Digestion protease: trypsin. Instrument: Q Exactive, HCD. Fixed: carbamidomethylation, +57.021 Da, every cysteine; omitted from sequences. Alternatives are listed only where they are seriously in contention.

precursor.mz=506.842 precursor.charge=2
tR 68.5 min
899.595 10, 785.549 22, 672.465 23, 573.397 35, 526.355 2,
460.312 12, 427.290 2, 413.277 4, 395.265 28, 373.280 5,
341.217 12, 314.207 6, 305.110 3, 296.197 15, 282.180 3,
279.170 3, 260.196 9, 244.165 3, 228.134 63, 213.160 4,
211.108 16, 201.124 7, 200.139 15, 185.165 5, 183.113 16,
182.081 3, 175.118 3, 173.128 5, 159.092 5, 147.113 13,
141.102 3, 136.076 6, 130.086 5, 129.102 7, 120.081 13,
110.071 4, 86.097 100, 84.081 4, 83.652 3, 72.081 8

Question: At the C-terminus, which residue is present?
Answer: Lysine, i.e. K.

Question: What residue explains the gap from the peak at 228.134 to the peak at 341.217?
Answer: Gap of 113.083 observed, consistent with residue mass 113.084 for leucine or isoleucine (L/I).

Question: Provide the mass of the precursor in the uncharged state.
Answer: It comes to 1011.669 Da, via (m/z − 1.00728) × 2.

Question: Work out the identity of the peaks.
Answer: 147.113 y1 +K, 260.196 y2 +L, 373.280 y3 +L, 460.312 y4 +S, 573.397 y5 +L, 672.465 y6 +V, 785.549 y7 +L, 899.595 y8 +N, 228.134 b2 +LN, 341.217 b3 +L, 129.102 y1-H2O, 130.086 y1-NH3, 211.108 b2-NH3, 200.139 a2, 173.128 int(LS-CO), 183.113 int(LS-H2O), 185.165 int(LV-CO), 201.124 int(LS), 213.160 int(LV), 296.197 int(LSL-H2O), 314.207 int(LSL), 413.277 int(LVLS), 427.290 int(LSLL), 72.081 immonium V, 84.081 immonium K-NH3, 86.097 immonium L/I

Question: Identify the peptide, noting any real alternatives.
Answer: LNLVLSLLK (prob. 0.99)

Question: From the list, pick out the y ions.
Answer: y1, y2, y3, y4, y5, y6, y7 and y8.